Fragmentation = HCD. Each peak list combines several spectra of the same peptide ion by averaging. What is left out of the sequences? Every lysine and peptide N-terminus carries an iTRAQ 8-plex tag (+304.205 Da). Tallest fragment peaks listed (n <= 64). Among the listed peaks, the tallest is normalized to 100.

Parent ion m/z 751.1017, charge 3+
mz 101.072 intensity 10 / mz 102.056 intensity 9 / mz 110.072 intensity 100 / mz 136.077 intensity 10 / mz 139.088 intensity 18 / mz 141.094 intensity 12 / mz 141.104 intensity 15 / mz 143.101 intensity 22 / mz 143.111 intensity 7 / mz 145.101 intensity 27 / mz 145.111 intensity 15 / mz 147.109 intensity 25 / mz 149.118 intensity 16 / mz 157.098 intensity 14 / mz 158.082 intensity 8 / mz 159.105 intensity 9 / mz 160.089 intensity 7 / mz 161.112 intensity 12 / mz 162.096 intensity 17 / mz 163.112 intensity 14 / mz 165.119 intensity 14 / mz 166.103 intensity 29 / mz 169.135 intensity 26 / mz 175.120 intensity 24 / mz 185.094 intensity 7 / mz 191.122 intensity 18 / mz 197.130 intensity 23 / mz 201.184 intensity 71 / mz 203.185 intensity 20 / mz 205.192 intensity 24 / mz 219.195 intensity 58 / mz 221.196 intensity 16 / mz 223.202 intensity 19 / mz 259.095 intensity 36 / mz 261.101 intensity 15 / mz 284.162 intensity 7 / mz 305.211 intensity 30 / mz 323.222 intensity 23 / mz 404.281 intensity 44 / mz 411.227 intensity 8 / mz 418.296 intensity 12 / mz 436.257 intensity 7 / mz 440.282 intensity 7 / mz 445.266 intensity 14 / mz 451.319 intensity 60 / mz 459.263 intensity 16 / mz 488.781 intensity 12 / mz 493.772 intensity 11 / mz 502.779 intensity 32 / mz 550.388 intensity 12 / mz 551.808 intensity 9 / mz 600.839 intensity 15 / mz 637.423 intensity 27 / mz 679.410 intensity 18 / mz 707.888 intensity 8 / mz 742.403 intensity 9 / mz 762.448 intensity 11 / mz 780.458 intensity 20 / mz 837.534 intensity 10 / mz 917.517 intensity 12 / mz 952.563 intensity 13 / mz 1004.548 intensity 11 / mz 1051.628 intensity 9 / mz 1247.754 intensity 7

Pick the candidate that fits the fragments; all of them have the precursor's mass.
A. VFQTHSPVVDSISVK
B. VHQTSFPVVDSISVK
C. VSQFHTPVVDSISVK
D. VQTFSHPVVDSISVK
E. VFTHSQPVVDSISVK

A, peptide VFQTHSPVVDSISVK. Counting the matched b and y ions gives 16 for A, 12 for B, 12 for C, 13 for D and 12 for E.

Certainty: confident
What each peak is:
451.319: y_1
550.388: y_2
637.423: y_3
837.534: y_5
952.563: y_6
1051.628: y_7
1247.754: y_9
404.281: b_1
679.410: b_3
780.458: b_4
917.517: b_5
459.263: b_5(2+)
1004.548: b_6
502.779: b_6(2+)
600.839: b_8(2+)
707.888: b_10(2+)
762.448: b_4-H2O
493.772: b_6-H2O(2+)
742.403: b_11-H2O(2+)
284.162: int. SPV
411.227: int. PVVD
101.072: imm Q
110.072: imm H
305.211: intact tag